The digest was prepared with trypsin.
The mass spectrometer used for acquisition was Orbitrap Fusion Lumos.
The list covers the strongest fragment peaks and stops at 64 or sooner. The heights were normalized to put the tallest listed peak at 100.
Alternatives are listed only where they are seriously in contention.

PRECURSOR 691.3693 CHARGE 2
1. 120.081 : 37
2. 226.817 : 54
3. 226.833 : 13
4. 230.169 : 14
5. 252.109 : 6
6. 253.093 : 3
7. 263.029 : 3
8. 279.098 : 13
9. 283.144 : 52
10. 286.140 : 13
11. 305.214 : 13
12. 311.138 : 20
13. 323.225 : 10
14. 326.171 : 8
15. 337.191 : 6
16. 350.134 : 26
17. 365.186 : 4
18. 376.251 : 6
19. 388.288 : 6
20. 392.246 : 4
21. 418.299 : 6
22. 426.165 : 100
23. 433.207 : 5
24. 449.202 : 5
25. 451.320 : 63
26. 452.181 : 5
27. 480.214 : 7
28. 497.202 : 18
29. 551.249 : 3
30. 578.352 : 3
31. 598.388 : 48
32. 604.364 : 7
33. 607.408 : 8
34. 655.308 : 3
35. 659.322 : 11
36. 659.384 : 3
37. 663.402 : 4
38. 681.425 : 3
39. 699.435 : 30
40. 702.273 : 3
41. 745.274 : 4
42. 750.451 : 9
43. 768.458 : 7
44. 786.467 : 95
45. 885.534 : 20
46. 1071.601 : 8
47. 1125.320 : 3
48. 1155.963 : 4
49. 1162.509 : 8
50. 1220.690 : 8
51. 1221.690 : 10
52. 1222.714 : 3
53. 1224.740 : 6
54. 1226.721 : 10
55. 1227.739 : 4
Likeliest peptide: FYDAVSTFK(+304.21)
Probability correct: 99%
Modified residues: a TMTpro tag on K9
Formula: C60[13C]7H97N11[15N]2O18
Error: -0.7 ppm
Share of listed intensity explained: 68%
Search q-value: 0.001
Measured neutral mass: 1380.724 Da
Fragment annotation:
1. 120.081 : 37 <immonium F>
2. 226.817 : 54 <?>
3. 226.833 : 13 <?>
4. 230.169 : 14 <?>
5. 252.109 : 6 <?>
6. 253.093 : 3 <?>
7. 263.029 : 3 <?>
8. 279.098 : 13 <internal YD>
9. 283.144 : 52 <a2>
10. 286.140 : 13 <internal DAV>
11. 305.214 : 13 <tag ion>
12. 311.138 : 20 <b2>
13. 323.225 : 10 <?>
14. 326.171 : 8 <?>
15. 337.191 : 6 <?>
16. 350.134 : 26 <internal YDA>
17. 365.186 : 4 <?>
18. 376.251 : 6 <?>
19. 388.288 : 6 <?>
20. 392.246 : 4 <?>
21. 418.299 : 6 <?>
22. 426.165 : 100 <b3>
23. 433.207 : 5 <?>
24. 449.202 : 5 <internal YDAV>
25. 451.320 : 63 <y1>
26. 452.181 : 5 <?>
27. 480.214 : 7 <?>
28. 497.202 : 18 <b4>
29. 551.249 : 3 <?>
30. 578.352 : 3 <?>
31. 598.388 : 48 <y2>
32. 604.364 : 7 <?>
33. 607.408 : 8 <?>
34. 655.308 : 3 <?>
35. 659.322 : 11 <?>
36. 659.384 : 3 <?>
37. 663.402 : 4 <?>
38. 681.425 : 3 <y3-H2O>
39. 699.435 : 30 <y3>
40. 702.273 : 3 <?>
41. 745.274 : 4 <?>
42. 750.451 : 9 <?>
43. 768.458 : 7 <y4-H2O>
44. 786.467 : 95 <y4>
45. 885.534 : 20 <y5>
46. 1071.601 : 8 <y7>
47. 1125.320 : 3 <?>
48. 1155.963 : 4 <?>
49. 1162.509 : 8 <?>
50. 1220.690 : 8 <?>
51. 1221.690 : 10 <?>
52. 1222.714 : 3 <?>
53. 1224.740 : 6 <?>
54. 1226.721 : 10 <?>
55. 1227.739 : 4 <?>